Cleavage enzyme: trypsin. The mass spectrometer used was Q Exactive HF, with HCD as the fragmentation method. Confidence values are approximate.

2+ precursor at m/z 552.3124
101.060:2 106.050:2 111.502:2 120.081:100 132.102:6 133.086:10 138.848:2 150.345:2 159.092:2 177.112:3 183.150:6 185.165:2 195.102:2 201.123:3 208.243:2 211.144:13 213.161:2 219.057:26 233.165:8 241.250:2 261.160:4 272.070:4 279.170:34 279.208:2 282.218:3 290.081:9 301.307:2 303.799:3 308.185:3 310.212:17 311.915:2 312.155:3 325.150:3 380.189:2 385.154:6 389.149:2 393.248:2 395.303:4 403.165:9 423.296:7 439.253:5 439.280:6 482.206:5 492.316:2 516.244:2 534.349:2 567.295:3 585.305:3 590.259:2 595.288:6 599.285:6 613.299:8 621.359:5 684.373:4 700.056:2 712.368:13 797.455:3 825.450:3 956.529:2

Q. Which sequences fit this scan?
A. {"EC[+57.0215]LPLVIFL": 0.99}

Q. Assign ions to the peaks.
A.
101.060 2 ?
106.050 2 ?
111.502 2 ?
120.081 100 immonium F
132.102 6 y1+
133.086 10 ?
138.848 2 ?
150.345 2 ?
159.092 2 ?
177.112 3 ?
183.150 6 int. LP-CO
185.165 2 int. LV-CO
195.102 2 ?
201.123 3 ?
208.243 2 ?
211.144 13 int. LP
213.161 2 int. LV
219.057 26 ?
233.165 8 ?
241.250 2 ?
261.160 4 y2-H2O+
272.070 4 b2-H2O+
279.170 34 y2+
279.208 2 ?
282.218 3 ?
290.081 9 b2+
301.307 2 ?
303.799 3 ?
308.185 3 ?
310.212 17 int. PLV
311.915 2 ?
312.155 3 ?
325.150 3 ?
380.189 2 ?
385.154 6 b3-H2O+
389.149 2 ?
393.248 2 ?
395.303 4 ?
403.165 9 b3+
423.296 7 int. LPLV
439.253 5 ?
439.280 6 ?
482.206 5 b4-H2O+
492.316 2 ?
516.244 2 ?
534.349 2 ?
567.295 3 ?
585.305 3 a5+
590.259 2 ?
595.288 6 b5-H2O+
599.285 6 ?
613.299 8 b5+
621.359 5 ?
684.373 4 a6+
700.056 2 ?
712.368 13 b6+
797.455 3 a7+
825.450 3 b7+
956.529 2 ?

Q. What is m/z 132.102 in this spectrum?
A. m/z 132.102: y1+, the last residue (L), charge 1+.